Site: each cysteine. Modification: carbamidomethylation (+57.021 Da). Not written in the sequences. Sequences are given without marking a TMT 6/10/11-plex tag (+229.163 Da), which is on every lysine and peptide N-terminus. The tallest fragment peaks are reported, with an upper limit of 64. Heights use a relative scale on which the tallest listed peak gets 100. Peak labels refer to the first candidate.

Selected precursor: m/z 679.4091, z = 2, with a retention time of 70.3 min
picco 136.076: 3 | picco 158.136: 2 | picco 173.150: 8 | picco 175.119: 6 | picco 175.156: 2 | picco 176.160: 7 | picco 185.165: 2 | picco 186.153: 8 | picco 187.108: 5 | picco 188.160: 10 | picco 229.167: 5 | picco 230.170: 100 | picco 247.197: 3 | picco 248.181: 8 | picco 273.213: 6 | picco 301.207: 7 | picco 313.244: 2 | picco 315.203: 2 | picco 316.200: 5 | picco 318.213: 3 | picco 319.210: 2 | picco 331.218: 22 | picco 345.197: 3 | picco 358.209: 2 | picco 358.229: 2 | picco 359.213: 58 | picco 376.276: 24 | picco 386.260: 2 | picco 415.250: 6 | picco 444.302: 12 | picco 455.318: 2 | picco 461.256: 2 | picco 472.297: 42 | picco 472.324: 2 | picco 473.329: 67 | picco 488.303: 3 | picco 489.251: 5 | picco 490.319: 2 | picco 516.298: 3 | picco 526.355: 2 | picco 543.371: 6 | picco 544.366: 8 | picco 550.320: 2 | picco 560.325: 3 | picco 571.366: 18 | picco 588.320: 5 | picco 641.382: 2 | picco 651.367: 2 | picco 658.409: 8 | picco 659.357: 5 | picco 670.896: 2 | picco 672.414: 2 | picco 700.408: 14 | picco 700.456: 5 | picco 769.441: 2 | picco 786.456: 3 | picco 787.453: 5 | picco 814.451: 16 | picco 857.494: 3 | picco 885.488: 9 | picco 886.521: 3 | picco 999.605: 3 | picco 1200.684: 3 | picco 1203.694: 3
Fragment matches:
| m/z | ion |
|---|---|
| 230.170 | intact tag |
| 473.329 | y2 |
| 359.213 | b1 |
| 472.297 | b2 |
| 376.276 | y1 |
| 331.218 | a1 |
| 571.366 | b3 |
| 814.451 | b5 |
| 700.408 | b4 |
| 444.302 | a2 |
| 885.488 | b6 |
| 658.409 | y4 |
| 544.366 | y3 |
| 543.371 | a3 |
| 787.453 | y5 |
| 786.456 | a5 |
| 999.605 | y7 |
| 857.494 | a6 |
| 886.521 | y6 |
| 670.896 | precursor-NH3^2 |
| 672.414 | a4 |
| 769.441 | y5-H2O |
| 641.382 | y4-NH3 |
| 526.355 | y3-H2O |
| 455.318 | y2-H2O |
Ranking: {"ELVENAPK": "99%"}
Molecular formula: C55[13C]8H106N12[15N]2O18
Theoretical neutral mass: 1356.8019 Da
Share of listed intensity explained: 73%
Bonds covered: 7 of 7
Measured neutral mass: 1356.804 Da
Residues whose order the peaks leave open: none

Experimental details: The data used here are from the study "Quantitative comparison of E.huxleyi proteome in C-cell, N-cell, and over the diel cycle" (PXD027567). Taxon: Emiliania huxleyi. Enzyme: trypsin. For these measurements the instrument was Q Exactive HF and fragmentation was done by HCD.